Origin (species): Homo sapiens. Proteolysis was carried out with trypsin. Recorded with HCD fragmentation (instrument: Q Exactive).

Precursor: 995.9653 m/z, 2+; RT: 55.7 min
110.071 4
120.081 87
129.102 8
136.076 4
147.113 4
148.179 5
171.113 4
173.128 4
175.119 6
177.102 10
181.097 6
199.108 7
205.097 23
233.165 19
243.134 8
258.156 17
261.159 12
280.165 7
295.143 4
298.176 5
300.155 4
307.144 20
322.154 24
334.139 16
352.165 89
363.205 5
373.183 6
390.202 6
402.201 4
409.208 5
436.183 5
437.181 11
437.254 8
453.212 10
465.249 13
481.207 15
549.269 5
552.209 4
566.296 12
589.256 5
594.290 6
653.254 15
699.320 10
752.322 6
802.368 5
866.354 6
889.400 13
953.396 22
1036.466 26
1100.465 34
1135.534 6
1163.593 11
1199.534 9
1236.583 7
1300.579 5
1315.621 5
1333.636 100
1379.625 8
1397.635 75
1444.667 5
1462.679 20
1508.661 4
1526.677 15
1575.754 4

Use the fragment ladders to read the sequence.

In neutral form, the 2+ precursor at m/z 995.9653 has a mass of 1989.916 Da.

The y ladder begins at 19.018 (water plus a proton) and is read from the C-terminus:
y1 175.119: +156.101 = R
y2 322.154: +147.035 = M(+15.99)
y3 437.181: +115.027 = D
y4 552.209: +115.028 = D
y5 653.254: +101.045 = T
y6 752.322: +99.068 = V
y8 953.396: +201.074 = tentatively N + S, order unknown
y9 1100.465: +147.069 = F
y10 1199.534: +99.069 = V
y11 1300.579: +101.045 = T
y12 1397.635: +97.056 = P
y13 1526.677: +129.042 = E
Remaining mass between the last y ion and MH+: 464.25 = a stretch of undetermined residues

From a start of one proton (1.007), the b ions read from the N-terminal end:
b2 205.097: +204.090 = tentatively F + G, order unknown
b3 352.165: +147.068 = F
b4 465.249: +113.084 = L/I
b5 594.290: +129.041 = E

Combined: <gap 204.090>FLEPTVF<gap 201.074>VTDDM[+15.9949]R. These steps give only the mass of each gap. Leu and Ile weigh the same, so both are written L.

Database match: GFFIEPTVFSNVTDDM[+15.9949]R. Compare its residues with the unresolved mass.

204.090 Da is GF, whose residues add up to 204.090.
201.074 Da is SN, whose residues add up to 201.075.
Calculated mass 1989.914 Da; observed 1989.916 Da.

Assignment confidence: confident
Fragment assignments: [(120.081, "immonium F"), (171.113, "int(PT-CO)"), (175.119, "y1"), (177.102, "a2"), (181.097, "int(PT-H2O)"), (199.108, "int(PT)"), (205.097, "b2"), (233.165, "int(FI-CO)"), (243.134, "int(IE)"), (258.156, "y2-CH4SO"), (261.159, "int(FI)"), (280.165, "int(PTV-H2O)"), (295.143, "int(FF)"), (298.176, "int(PTV)"), (322.154, "y2"), (352.165, "b3"), (373.183, "y3-CH4SO"), (390.202, "int(FIE)"), (402.201, "int(SNVT)"), (437.181, "y3"), (437.254, "a4"), (465.249, "b4"), (552.209, "y4"), (566.296, "a5"), (589.256, "y5-CH4SO"), (594.290, "b5"), (653.254, "y5"), (699.320, "y12++"), (752.322, "y6"), (802.368, "y7-CH4SO"), (889.400, "y8-CH4SO"), (953.396, "y8"), (1036.466, "y9-CH4SO"), (1100.465, "y9"), (1135.534, "y10-CH4SO"), (1199.534, "y10"), (1236.583, "y11-CH4SO"), (1300.579, "y11"), (1333.636, "y12-CH4SO"), (1379.625, "y12-H2O"), (1397.635, "y12"), (1462.679, "y13-CH4SO"), (1508.661, "y13-H2O"), (1526.677, "y13"), (1575.754, "y14-CH4SO")]